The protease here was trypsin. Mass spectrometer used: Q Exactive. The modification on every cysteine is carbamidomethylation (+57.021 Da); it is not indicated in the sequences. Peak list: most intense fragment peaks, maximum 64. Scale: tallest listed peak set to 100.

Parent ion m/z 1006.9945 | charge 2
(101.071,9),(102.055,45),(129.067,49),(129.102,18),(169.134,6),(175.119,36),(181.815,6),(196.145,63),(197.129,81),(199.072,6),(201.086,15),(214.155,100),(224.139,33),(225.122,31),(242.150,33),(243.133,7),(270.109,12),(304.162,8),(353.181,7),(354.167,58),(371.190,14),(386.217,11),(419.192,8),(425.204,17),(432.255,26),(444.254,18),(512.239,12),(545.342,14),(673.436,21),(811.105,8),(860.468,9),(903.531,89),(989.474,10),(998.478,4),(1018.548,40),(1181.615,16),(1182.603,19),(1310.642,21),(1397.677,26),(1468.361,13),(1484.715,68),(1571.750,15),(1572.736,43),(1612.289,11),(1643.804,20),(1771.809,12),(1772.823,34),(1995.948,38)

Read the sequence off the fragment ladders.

The precursor, m/z 1006.9945 with charge state 2+, has neutral mass 2011.974 Da.

The y series goes from the C-terminus, and its starting value is water plus a proton (19.018):
y1 175.119: +156.101 = R
y2 304.162: +129.043 = E
y3 432.255: +128.093 = K
y4 545.342: +113.087 = L/I
y5 673.436: +128.094 = K
y7 903.531: +230.095 = a gap consistent with E + T, or M + V
y8 1018.548: +115.017 = D
y9 1181.615: +163.067 = Y
y10 1310.642: +129.027 = E
y11 1397.677: +87.035 = S
y12 1484.715: +87.038 = S
y13 1571.750: +87.035 = S
MH+ minus the last y ion: 441.23 = a stretch of undetermined residues

b ladder as read from the N-terminus, with a proton (1.007) as the base:
b2 242.150: +241.143 = a gap consistent with L/I + Q
b3 371.190: +129.040 = E

Between the cleavages of b 371.190 and y 1571.750, by the precursor mass: 71.05 = A

Combined: <gap 241.143>EASSSEYD<gap 230.095>KLKER. These steps give only the mass of each gap. Leu and Ile weigh the same, so both are written L.

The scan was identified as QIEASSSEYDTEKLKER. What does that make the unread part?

241.143 = QI (calculated 241.143)
230.095 = TE (calculated 230.090)
Calculated mass 2011.970 Da; observed 2011.974 Da.

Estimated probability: 0.99
Fragment ions:
ion	m/z
a1	101.071
imm(E)	102.055
y1	175.119
internal EA	201.086
a2	214.155
b2-H2O	224.139
b2-NH3	225.122
b2	242.150
internal IE	243.133
y2	304.162
b3-H2O	353.181
b3-NH3	354.167
b3	371.190
b4-NH3	425.204
y3	432.255
b5-NH3	512.239
y4	545.342
y5	673.436
y7	903.531
precursor-NH3²⁺	998.478
y8	1018.548
y9	1181.615
y10	1310.642
y11	1397.677
y12	1484.715
y13	1571.750
y15	1771.809